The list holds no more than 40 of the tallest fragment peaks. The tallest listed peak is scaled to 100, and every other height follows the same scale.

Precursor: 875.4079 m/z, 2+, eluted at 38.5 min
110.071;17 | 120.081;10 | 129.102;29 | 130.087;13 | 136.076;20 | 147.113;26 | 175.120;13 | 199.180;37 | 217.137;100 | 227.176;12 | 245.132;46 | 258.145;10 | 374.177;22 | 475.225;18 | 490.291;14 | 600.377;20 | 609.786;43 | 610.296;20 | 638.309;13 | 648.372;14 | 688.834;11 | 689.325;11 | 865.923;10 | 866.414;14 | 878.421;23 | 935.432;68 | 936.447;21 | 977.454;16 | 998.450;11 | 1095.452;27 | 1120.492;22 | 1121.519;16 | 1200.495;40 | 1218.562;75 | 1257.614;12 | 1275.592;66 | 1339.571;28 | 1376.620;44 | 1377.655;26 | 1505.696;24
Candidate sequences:
1. MIETGPWGDDSATIEK	near certain
Theoretical neutral mass: 1748.7927 Da
Explained intensity: 65%
Bonds covered: 10 of 15
Neutral mass: 1748.801 Da
Residues the ladder does not order: M1-I2, S11-A12, T13-E15
Ions assigned:
a2 217.137
y11 1218.562
y9 935.432
y12 1275.592
b2 245.132
y13 1376.620
y11^2 609.786
y1-18 129.102
y1 147.113
y14 1505.696
y8 878.421
b3 374.177
b4 475.225
y10 1121.519
y6 648.372
prec-18^2 866.414
y4 490.291
y12^2 638.309
y1-17 130.087
y13^2 688.834
y2-18 258.145

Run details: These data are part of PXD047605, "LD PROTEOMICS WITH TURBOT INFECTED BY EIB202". Sample: Scophthalmus maximus. Recorded for this sample: material: liver lipid droplets; time: 48 hours post-injection; treatment: PBS injection (control). Digestion: trypsin. Tandem mass spectra were obtained on Q Exactive HF by means of HCD fragmentation.